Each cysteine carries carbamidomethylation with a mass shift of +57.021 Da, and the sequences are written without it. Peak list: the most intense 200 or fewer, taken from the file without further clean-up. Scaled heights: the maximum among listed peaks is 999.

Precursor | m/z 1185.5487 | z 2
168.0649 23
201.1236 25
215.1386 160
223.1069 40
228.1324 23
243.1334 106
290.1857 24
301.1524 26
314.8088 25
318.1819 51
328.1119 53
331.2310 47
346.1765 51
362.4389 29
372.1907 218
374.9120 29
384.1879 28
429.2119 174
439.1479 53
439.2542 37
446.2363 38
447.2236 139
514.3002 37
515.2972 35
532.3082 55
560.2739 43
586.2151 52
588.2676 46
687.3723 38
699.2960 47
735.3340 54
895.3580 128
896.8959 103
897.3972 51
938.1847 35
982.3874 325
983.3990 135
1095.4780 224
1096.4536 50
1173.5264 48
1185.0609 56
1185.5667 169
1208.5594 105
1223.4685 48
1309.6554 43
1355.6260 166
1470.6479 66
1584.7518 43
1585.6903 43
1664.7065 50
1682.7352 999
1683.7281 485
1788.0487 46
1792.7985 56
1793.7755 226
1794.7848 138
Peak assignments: 331.23 (y3), 735.33 (y6), 895.36 (y7), 982.39 (y8), 1095.48 (y9), 1208.56 (y10), 1355.63 (y11), 1470.65 (y12), 1585.69 (y13), 1682.74 (y14), 243.13 (b2), 447.22 (b4), 1664.71 (y14-H2O), 1792.80 (y15-H2O), 1793.78 (y15-NH3), 896.90 (y15-H2O²⁺), 372.19 (b3-H2O), 429.21 (b4-H2O), 215.14 (a2), 201.12 (int LS), 318.18 (int LFG), 328.11 (int PDD), 446.24 (int FGIQ), 588.27 (int PDDFL), 897.40 (y15-H2O²⁺+i), 983.40 (y8+i), 1683.73 (y14+i), 1794.78 (y15-NH3+i)
Rank 1: ELFGIQPDDFLLSCCDEALK
Est. probability: 99%
Modifications: only the fixed ones
Molecular formula: C104H160N24O35S2
Monoisotopic mass: 2369.0919 Da
Cleavages seen: 12 of 19
Neutral mass: 2369.083 Da
Stretches of unproven order: E1-L2, F3-G4, I5-Q6, C15-E17, A18-K20

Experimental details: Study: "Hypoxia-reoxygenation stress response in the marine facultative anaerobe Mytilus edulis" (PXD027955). Organism: Mytilus edulis. Conditions of this sample: material: digestive gland mitochondria; extract: phosphoprotein enrichment; treatment: hypoxia-reoxygenation (10 min anoxia, 15 min reoxygenation). Proteolysis: trypsin. Spectra from Q Exactive.